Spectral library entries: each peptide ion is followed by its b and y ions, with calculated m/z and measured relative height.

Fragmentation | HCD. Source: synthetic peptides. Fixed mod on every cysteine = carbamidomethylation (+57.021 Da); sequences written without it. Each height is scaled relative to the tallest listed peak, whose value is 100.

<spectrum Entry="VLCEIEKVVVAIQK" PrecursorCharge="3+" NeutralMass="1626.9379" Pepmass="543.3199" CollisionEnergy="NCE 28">
<mass_to_charge>147.113 213.160 230.150 275.171 279.684 329.218 373.190 378.753 388.255 436.731 442.800 459.293 486.265 502.233 507.321 535.799 558.361 563.863 585.334 615.317 620.852 628.385 657.429 708.400 744.360 756.498 764.942 872.455 884.593 971.523 1013.635 1070.591 1126.719 1169.660 1240.697 1255.762 1353.781</mass_to_charge>
<y>2.3 15.1 0.1 4.4 0.9 1.0 2.4 0.4 3.4 3.1 1.8 8.5 3.0 1.6 1.1 1.5 16.3 3.6 0.7 1.7 0.5 8.2 10.1 100.0 3.1 4.0 34.8 3.9 1.4 4.8 1.6 1.8 0.7 0.2 0.3 0.6 0.1</y>
<label>"y1" "b2" "y4++" "y2" "y5++" "y6++" "b3" "y7++" "y3" "b7++" "y8++" "y4" "b8++" "b4" "y9++" "b9++" "y5" "y10++" "b10++" "b5" "b11++" "y11++" "y6" "y12++" "b6" "y7" "y13++" "b7" "y8" "b8" "y9" "b9" "y10" "b10" "b11" "y11" "b12"</label>
</spectrum>

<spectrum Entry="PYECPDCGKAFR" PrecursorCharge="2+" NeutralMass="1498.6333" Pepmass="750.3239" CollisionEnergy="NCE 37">
<mass_to_charge>175.119 261.123 390.166 393.224 475.729 738.372 950.451 1110.482 1239.525</mass_to_charge>
<y>68.2 72.8 33.2 19.2 21.0 68.8 100.0 27.2 40.1</y>
<label>"y1" "b2" "b3" "y3" "y8++" "y6" "y8" "y9" "y10"</label>
</spectrum>

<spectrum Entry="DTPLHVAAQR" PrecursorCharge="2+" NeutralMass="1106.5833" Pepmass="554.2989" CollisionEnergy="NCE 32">
<mass_to_charge>175.119 217.082 303.178 314.135 341.193 374.215 397.735 427.219 445.252 446.262 496.785 544.320 564.278 663.346 681.379 734.383 794.463 805.420 891.516 933.479</mass_to_charge>
<y>5.3 5.1 1.7 3.4 51.8 5.7 7.8 2.0 33.1 100.0 20.3 36.7 5.9 2.9 36.5 1.0 8.7 0.8 14.2 0.4</y>
<label>"y1" "b2" "y2" "b3" "y6++" "y3" "y7++" "b4" "y4" "y8++" "y9++" "y5" "b5" "b6" "y6" "b7" "y7" "b8" "y8" "b9"</label>
</spectrum>

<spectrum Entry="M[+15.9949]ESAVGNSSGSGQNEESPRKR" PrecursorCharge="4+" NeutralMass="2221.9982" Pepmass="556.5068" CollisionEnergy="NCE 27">
<mass_to_charge>175.119 277.085 386.725 429.885 435.154 448.892 477.903 506.913 508.268 534.223 572.297 591.244 600.808 644.324 672.834 705.287 716.350 759.866 792.319</mass_to_charge>
<y>2.3 5.0 1.9 6.4 6.7 3.9 7.9 5.2 8.0 14.7 5.3 7.5 28.7 27.2 100.0 10.0 42.3 16.4 2.3</y>
<label>"y1" "b2" "y6++" "y11+++" "b4" "y12+++" "y13+++" "y14+++" "y8++" "b5" "y9++" "b6" "y10++" "y11++" "y12++" "b7" "y13++" "y14++" "b8"</label>
</spectrum>

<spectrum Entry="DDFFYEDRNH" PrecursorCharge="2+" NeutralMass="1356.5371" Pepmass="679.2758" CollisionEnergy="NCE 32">
<mass_to_charge>156.077 231.061 270.120 335.649 378.130 417.180 426.221 490.715 525.198 541.248 564.249 621.762 670.290 688.261 833.354 980.422 1088.432 1127.490 1202.475</mass_to_charge>
<y>35.5 40.8 5.5 0.8 68.8 14.9 19.5 25.3 8.2 29.8 19.3 4.2 57.4 1.2 100.0 45.3 3.2 4.9 5.9</y>
<label>"y1" "b2" "y2" "y5++" "b3" "y6++" "y3" "y7++" "b4" "y4" "y8++" "y9++" "y5" "b5" "y6" "y7" "b8" "y8" "b9"</label>
</spectrum>

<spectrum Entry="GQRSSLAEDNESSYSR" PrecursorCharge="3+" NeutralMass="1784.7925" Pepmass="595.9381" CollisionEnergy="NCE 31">
<mass_to_charge>175.119 262.151 342.188 415.212 425.214 512.246 516.253 594.268 599.278 629.337 700.374 728.321 829.416 842.364 944.443 957.391 1058.486 1086.433 1157.471</mass_to_charge>
<y>16.3 20.8 4.8 4.2 18.8 46.3 13.9 10.8 100.0 47.3 55.2 36.3 34.4 22.1 19.9 35.1 7.1 13.0 4.7</y>
<label>"y1" "y2" "b3" "b8++" "y3" "y4" "b5" "b11++" "y5" "b6" "b7" "y6" "b8" "y7" "b9" "y8" "b10" "y9" "y10"</label>
</spectrum>

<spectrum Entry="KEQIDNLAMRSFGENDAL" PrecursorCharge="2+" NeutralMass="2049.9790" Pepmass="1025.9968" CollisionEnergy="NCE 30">
<mass_to_charge>132.102 203.139 258.145 386.203 432.209 499.287 561.251 614.314 618.273 643.830 717.364 728.357 745.875 765.341 810.396 841.441 852.373 867.417 912.479 924.931 960.449 1008.474 1043.519 1139.515 1199.620 1210.552 1286.652 1323.636 1433.721 1437.679 1552.706</mass_to_charge>
<y>4.1 7.3 16.8 28.9 5.6 22.6 2.2 48.4 4.5 2.5 4.5 12.6 4.8 5.1 25.9 17.8 2.9 22.2 10.8 100.0 49.3 35.9 5.4 25.2 8.6 46.0 3.7 15.2 4.7 21.5 11.1</y>
<label>"y1" "y2" "b2" "b3" "y4" "b4" "y5" "b5" "y6" "b11++" "b12++" "b6" "b13++" "y7" "b14++" "b7" "y8" "b15++" "b8" "b16++" "b17++" "y9" "b9" "y10" "b10" "y11" "b11" "y12" "b12" "y13" "y14"</label>
</spectrum>